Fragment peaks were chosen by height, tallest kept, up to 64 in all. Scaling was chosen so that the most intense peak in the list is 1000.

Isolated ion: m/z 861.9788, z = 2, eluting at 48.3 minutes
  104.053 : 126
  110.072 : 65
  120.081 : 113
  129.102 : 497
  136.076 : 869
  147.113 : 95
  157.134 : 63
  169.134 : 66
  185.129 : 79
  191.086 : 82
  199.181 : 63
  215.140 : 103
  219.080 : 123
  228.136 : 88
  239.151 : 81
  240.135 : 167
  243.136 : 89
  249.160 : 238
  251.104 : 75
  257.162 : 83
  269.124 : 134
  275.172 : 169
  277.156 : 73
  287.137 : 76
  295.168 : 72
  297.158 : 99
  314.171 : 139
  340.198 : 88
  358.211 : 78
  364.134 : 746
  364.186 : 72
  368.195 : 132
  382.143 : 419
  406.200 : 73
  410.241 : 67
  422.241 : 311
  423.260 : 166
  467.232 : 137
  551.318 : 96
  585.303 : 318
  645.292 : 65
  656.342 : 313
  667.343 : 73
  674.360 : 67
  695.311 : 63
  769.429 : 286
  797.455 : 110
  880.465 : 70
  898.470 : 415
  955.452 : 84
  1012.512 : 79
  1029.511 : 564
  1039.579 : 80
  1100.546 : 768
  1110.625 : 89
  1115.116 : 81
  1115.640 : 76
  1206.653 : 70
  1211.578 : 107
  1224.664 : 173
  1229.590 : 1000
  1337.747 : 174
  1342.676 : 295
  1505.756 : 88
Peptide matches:
1. AGASVLNAELFVQKYL (0.99)
Error: +4.5 ppm | Intensity explained: 22% | Bond coverage: 9 of 15 | From protein: Aspartate-semialdehyde dehydrogenase (asd, Q6LXG0) | Species: Methanococcus maripaludis | Residues the ladder does not order: A1-S4, E9-L10, F11-V12, Y15-L16
Ions assigned:
120.081 F immonium
136.076 Y immonium
269.124 b4-H2O
277.156 y2-H2O
287.137 b4
295.168 y2
314.171 int(AEL)
368.195 b5-H2O
423.260 y3
551.318 y4
667.343 b8-NH3
797.455 y6
1039.579 y8
1110.625 y9
1206.653 y10-H2O
1224.664 y10
1337.747 y11

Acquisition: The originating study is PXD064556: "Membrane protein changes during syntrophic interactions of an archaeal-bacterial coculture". The study's record names Nitratidesulfovibrio vulgaris str. Hildenborough and Methanococcus maripaludis S2. Recorded for this sample: treatment: monoculture; material: whole cells; medium: CCMA medium, anaerobic, 37 °C; time: stationary phase. The proteins were cleaved with trypsin. Instrument: Orbitrap Exploris 480; fragmentation: HCD.